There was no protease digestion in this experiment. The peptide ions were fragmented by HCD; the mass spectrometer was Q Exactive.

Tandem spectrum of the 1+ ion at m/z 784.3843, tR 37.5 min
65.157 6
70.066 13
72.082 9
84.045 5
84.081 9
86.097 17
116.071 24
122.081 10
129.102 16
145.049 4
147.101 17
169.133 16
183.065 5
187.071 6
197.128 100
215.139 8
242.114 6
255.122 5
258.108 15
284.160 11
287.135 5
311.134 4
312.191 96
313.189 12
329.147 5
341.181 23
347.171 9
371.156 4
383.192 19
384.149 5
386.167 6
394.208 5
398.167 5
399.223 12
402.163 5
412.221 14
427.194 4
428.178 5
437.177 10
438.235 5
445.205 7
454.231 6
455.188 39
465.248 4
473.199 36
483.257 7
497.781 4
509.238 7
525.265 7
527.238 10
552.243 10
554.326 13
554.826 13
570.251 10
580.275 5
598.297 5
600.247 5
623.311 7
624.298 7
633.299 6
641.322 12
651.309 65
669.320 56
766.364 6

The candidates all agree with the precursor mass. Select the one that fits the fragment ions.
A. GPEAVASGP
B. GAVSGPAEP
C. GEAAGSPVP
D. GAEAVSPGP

Pick C, GEAAGSPVP. Count the b and y ions that match: 4 for A, 2 for B, 11 for C and 4 for D.

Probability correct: 0.99
Peak annotations:
m/z 197.128: y(2)-H2O
m/z 312.191: y(3)
m/z 651.309: b(8)-H2O
m/z 669.320: b(8)
m/z 455.188: b(6)-H2O
m/z 473.199: b(6)
m/z 116.071: y(1)
m/z 341.181: int. GSPV
m/z 258.108: b(3)
m/z 70.066: immonium P
m/z 641.322: a(8)
m/z 399.223: y(4)
m/z 284.160: int. SPV
m/z 552.243: b(7)-H2O
m/z 570.251: b(7)
m/z 72.082: immonium V
m/z 215.139: y(2)
m/z 445.205: a(6)
m/z 242.114: int. GSP
m/z 187.071: b(2)
m/z 386.167: b(5)
m/z 84.045: immonium E-H2O
m/z 438.235: y(5)-H2O
m/z 329.147: b(4)
m/z 287.135: int. AAGS
m/z 311.134: b(4)-H2O